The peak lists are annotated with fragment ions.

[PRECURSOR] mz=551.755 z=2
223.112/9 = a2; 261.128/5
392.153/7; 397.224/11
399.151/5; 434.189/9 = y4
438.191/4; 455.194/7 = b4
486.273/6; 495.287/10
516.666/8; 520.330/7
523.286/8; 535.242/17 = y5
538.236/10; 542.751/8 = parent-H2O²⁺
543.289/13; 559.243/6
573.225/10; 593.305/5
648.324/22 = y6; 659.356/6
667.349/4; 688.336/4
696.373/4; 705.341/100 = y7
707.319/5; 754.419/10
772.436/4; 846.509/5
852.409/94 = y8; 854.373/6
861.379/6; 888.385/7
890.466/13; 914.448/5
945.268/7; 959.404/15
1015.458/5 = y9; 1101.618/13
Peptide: SYFGITGDDK (secure)
Modifications: none
Monoisotopic mass: 1101.4979 Da
Cleavages seen: 6 of 9
Neutral mass: 1101.495 Da
Order taken from the database: G7-K10

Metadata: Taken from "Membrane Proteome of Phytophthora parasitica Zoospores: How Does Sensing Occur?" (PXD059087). The sample was prepared from Phytophthora nicotianae. Sample details: material: zoospore cell body membrane fraction; time: zoospore stage; medium: V8 liquid medium, then 2% water agar for 7 days, zoospores released in water; extract: membrane-enriched (Mem-PER), SDS-PAGE gel band in-gel tryptic digest. Digestion of the proteins employed trypsin. Mass spectrometer: timsTOF Pro.